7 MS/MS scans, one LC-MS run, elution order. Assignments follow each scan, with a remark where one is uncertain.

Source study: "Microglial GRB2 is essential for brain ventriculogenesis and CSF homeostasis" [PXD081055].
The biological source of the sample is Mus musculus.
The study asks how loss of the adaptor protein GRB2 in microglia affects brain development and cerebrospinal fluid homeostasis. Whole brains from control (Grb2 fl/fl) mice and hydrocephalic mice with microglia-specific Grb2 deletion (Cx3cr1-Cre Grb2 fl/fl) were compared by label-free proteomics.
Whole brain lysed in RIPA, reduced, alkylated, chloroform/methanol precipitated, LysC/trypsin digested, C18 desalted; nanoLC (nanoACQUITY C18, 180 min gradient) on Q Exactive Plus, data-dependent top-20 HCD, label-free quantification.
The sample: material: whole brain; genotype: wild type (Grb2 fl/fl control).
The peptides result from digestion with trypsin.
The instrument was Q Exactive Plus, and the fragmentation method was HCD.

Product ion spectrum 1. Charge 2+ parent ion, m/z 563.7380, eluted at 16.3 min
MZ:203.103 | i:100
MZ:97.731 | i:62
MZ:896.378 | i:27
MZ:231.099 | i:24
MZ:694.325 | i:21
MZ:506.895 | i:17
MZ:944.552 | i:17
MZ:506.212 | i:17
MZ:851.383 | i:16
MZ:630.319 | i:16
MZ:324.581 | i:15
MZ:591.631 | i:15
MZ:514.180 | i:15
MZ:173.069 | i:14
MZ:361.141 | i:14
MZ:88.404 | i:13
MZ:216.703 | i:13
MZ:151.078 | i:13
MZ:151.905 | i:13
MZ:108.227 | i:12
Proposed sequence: TESDGAGTM[Oxidation]NK
ID confidence: 0.60
Other contenders: another sequence or form (prob. 0.40)
Explained peaks:
- 203.103: a2
- 231.099: b2
- 630.319: y7-CH4SO
- 694.325: y7
- 896.378: y9

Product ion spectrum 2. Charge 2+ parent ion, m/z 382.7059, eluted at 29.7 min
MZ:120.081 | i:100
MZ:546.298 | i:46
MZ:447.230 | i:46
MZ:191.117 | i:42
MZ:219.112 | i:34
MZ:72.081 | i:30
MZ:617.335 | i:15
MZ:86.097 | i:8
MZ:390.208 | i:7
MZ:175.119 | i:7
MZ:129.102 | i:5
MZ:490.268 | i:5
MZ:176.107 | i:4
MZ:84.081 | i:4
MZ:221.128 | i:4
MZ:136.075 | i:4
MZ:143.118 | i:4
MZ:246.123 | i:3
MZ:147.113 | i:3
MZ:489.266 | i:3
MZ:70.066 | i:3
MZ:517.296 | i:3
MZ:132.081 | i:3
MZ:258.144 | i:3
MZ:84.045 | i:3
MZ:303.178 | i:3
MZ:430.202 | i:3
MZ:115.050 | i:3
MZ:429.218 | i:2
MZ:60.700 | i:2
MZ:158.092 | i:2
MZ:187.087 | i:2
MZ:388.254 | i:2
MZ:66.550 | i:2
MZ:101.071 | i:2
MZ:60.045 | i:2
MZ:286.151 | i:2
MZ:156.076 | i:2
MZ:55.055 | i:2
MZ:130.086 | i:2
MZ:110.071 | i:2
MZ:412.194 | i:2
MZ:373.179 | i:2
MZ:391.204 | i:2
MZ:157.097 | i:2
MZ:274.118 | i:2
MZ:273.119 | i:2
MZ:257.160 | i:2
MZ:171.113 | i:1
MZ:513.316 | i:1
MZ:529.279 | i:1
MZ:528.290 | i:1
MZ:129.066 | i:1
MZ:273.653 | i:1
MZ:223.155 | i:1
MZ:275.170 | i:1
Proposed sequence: FAVGSGAR
ID confidence: 0.99
Mods: none
Backbone bonds with an ion: 6 of 7
Protein: Actin-related protein 2/3 complex subunit 1A (Arpc1a, Q9R0Q6)
Protein positions: 111-118
Species: Mus musculus
Order taken from the database: G6-A7
Explained peaks:
- 60.045: imm. S
- 72.081: imm. V
- 101.071: int GA-CO
- 120.081: imm. F
- 129.066: int GA
- 129.102: int VG-CO
- 143.118: int AV-CO
- 157.097: int VG
- 158.092: y1-NH3
- 171.113: int AV
- 175.119: y1
- 191.117: a2
- 219.112: b2
- 273.119: int GSGA
- 273.653: y6^2
- 286.151: y3-NH3
- 303.178: y3
- 373.179: y4-NH3
- 390.208: y4
- 429.218: y5-H2O
- 430.202: y5-NH3
- 447.230: y5
- 528.290: y6-H2O
- 546.298: y6
- 617.335: y7

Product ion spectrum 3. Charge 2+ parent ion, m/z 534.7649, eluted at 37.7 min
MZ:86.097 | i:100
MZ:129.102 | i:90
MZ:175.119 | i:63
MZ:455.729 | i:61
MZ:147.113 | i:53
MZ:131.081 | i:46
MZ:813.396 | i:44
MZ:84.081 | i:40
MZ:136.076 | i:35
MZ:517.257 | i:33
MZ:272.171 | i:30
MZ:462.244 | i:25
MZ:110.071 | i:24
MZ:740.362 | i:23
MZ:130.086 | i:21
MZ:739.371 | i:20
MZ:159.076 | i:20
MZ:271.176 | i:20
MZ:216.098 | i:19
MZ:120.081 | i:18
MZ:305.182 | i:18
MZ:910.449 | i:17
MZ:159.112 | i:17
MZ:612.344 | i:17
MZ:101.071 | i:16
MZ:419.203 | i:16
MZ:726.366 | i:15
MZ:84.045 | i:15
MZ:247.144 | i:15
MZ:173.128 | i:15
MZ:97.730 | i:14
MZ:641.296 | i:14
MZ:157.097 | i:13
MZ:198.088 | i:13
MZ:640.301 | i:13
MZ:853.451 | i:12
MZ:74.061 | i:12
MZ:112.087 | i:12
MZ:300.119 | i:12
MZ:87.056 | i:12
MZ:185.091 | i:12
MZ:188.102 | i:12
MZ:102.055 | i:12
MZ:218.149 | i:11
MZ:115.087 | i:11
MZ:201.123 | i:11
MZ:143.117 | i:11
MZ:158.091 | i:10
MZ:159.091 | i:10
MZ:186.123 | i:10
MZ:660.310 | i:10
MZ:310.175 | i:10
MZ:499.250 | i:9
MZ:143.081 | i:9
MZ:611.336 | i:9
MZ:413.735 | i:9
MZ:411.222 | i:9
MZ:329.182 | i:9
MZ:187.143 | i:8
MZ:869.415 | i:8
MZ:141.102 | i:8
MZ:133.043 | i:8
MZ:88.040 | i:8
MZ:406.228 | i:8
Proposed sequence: SAPSDSLTYK
ID confidence: 0.99
Mods: none
Backbone bonds with an ion: 7 of 9
Protein: Rab3 GTPase-activating protein catalytic subunit (Rab3gap1, Q80UJ7)
Protein positions: 449-458
Species: Mus musculus
Order taken from the database: S1-A2, S6-L7
Explained peaks:
- 74.061: imm. T
- 84.081: imm. K-NH3
- 86.097: imm. L/I
- 88.040: imm. D
- 129.102: y1-H2O
- 130.086: y1-NH3
- 131.081: a2
- 136.076: imm. Y
- 147.113: y1
- 159.076: b2
- 300.119: int PSD
- 310.175: y2
- 411.222: y3
- 455.729: y8^2
- 611.336: y5
- 726.366: y6
- 813.396: y7
- 910.449: y8

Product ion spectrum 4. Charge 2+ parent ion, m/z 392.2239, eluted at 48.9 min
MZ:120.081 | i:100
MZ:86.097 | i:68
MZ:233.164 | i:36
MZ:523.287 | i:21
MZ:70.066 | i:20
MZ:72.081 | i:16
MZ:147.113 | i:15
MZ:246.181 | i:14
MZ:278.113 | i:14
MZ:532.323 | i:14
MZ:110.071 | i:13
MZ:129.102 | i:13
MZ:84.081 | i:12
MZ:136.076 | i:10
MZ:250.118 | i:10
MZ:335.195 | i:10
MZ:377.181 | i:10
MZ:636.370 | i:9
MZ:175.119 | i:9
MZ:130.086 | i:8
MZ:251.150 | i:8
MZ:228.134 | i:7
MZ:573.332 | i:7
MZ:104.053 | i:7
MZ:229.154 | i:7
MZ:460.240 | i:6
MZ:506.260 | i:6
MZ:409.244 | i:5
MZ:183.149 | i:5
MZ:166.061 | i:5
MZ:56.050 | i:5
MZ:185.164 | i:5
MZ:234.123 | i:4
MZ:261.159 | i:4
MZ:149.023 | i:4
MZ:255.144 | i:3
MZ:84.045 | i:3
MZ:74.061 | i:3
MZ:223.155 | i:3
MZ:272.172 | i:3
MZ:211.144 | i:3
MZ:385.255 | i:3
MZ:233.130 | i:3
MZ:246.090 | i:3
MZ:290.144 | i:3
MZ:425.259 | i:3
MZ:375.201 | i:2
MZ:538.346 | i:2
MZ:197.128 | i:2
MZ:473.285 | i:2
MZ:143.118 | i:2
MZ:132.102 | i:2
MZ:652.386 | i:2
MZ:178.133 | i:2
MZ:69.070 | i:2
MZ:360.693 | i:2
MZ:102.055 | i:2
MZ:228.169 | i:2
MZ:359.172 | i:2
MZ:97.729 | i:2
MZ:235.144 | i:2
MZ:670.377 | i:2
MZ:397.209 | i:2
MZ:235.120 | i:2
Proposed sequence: [Gln->pyro-Glu]-QLIAGGNK
ID confidence: 0.70
Other contenders: another sequence or form (prob. 0.30)
Explained peaks:
- 84.045: a1
- 84.081: imm. K-NH3
- 86.097: imm. L/I
- 129.102: y1-H2O
- 130.086: y1-NH3
- 147.113: y1
- 197.128: a2
- 375.201: y4
- 409.244: b4
- 506.260: b6-NH3
- 523.287: b6

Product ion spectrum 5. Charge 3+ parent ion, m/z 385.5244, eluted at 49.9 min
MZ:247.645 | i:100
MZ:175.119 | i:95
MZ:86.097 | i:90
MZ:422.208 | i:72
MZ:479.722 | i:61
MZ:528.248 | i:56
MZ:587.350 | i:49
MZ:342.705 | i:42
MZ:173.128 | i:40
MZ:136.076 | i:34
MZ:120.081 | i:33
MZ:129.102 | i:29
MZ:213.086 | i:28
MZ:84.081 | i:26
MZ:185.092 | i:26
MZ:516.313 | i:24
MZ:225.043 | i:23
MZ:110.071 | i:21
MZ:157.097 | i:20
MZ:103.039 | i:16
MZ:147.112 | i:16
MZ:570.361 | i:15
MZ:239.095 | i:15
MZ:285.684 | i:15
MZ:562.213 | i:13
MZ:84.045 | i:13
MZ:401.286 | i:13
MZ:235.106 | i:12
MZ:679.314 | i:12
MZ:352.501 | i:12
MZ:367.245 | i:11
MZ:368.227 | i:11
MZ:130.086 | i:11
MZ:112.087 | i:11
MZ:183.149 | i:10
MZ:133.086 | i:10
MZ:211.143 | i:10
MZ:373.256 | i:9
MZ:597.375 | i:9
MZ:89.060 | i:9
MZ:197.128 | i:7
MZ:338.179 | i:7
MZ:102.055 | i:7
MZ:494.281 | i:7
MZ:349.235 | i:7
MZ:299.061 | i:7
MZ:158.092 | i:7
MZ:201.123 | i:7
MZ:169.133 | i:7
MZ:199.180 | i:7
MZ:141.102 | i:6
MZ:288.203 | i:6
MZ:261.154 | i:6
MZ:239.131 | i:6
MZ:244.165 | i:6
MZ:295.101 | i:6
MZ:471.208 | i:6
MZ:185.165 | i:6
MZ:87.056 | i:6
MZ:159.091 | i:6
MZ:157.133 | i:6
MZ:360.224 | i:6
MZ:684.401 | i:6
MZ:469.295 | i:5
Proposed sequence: VPDFSDYRR
ID confidence: 0.99
Mods: none
Backbone bonds with an ion: 5 of 8
Protein: Cytochrome b-c1 complex subunit Rieske, mitochondrial (Uqcrfs1, Q9CR68)
Protein positions: 85-93
Species: Mus musculus
Order taken from the database: F4-D6, Y7-R8
Explained peaks:
- 112.087: imm. R-NH3
- 120.081: imm. F
- 136.076: imm. Y
- 158.092: y1-NH3
- 169.133: a2
- 175.119: y1
- 197.128: b2
- 239.131: y3-NH3^2
- 247.645: y3^2
- 352.501: y8^3
- 422.208: y6^2
- 471.208: y7-NH3^2
- 479.722: y7^2
- 494.281: y3
- 528.248: y8^2
- 562.213: int PDFSD
- 679.314: y5-NH3

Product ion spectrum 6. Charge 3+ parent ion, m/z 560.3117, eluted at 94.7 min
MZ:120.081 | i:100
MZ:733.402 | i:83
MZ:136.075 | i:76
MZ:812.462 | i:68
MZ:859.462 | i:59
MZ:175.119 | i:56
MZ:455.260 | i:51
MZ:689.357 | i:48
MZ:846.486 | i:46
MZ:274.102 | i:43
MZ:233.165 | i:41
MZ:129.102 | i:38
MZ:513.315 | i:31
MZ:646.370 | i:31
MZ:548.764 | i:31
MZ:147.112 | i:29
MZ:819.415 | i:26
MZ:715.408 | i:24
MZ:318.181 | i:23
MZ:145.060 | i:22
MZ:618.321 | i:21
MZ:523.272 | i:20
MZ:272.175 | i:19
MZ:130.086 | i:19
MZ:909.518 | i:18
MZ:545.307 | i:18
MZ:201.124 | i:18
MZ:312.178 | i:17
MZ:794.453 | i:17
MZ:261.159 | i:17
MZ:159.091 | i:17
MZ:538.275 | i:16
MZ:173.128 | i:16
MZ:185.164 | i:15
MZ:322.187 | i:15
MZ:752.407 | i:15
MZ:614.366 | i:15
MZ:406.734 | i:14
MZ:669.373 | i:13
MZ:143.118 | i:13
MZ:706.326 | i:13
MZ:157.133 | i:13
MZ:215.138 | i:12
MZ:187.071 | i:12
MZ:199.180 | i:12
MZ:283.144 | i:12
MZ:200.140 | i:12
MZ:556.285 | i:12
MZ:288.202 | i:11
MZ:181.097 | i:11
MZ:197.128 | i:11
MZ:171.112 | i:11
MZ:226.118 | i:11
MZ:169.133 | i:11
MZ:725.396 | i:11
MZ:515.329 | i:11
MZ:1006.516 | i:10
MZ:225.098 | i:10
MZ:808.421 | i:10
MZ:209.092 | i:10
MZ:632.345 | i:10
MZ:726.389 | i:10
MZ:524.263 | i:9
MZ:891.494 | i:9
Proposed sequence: ALHSFITPPTTPQLR
ID confidence: 0.99
Mods: none
Backbone bonds with an ion: 11 of 14
Protein: Kinase suppressor of Ras 1 (Ksr1, Q61097)
Protein positions: 250-264
Species: Mus musculus
Order taken from the database: A1-H3, S4-F5
Explained peaks:
- 120.081: imm. F
- 157.133: a2
- 175.119: y1
- 288.202: y2
- 322.187: b3
- 406.734: y7^2
- 455.260: y8^2
- 513.315: y4
- 538.275: b5-H2O
- 556.285: b5
- 614.366: y5
- 632.345: b12^2
- 669.373: b6
- 715.408: y6
- 752.407: b7-H2O
- 794.453: y7-H2O
- 812.462: y7
- 891.494: y8-H2O
- 909.518: y8

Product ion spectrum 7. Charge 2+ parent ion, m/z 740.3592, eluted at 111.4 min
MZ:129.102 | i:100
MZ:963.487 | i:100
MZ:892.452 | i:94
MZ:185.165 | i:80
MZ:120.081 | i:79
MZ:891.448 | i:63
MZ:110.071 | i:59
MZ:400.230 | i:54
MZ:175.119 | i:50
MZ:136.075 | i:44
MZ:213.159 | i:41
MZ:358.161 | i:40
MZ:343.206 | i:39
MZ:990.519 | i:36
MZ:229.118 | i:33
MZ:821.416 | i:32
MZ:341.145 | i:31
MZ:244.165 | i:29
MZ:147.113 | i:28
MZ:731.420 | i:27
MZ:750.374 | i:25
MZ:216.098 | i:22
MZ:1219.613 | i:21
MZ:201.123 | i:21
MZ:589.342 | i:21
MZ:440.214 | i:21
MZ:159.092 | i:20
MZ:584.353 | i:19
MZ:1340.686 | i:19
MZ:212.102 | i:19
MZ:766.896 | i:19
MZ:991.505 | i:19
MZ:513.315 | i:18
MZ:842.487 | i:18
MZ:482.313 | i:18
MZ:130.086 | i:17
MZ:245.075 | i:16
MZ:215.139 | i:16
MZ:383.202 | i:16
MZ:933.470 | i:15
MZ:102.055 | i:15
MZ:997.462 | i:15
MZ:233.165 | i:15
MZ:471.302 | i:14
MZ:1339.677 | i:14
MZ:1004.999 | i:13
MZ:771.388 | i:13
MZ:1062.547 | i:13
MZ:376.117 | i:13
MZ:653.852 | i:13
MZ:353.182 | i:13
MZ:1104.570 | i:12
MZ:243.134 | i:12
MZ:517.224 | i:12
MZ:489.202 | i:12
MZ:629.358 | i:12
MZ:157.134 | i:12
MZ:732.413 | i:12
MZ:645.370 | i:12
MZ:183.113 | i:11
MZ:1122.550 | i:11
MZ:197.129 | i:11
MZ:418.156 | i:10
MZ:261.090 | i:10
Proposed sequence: DSTNVAAAFEEAVR
ID confidence: 0.90
Mods: none
Backbone bonds with an ion: 6 of 13
Order taken from the database: D1-N4, F9-V13
Explained peaks:
- 102.055: imm. E
- 120.081: imm. F
- 175.119: y1
- 418.156: b4
- 517.224: b5
- 750.374: y6
- 821.416: y7
- 892.452: y8
- 963.487: y9
- 1062.547: y10
Another precursor seems to contribute: IDEMVC[Carbamidomethyl]FALPQR/2 at m/z 739.86, with b2 229.118, b3 358.161, y3 400.230, b4 489.202, y4 513.315, y5 584.353, y6 731.420, y7 891.448, y8 990.519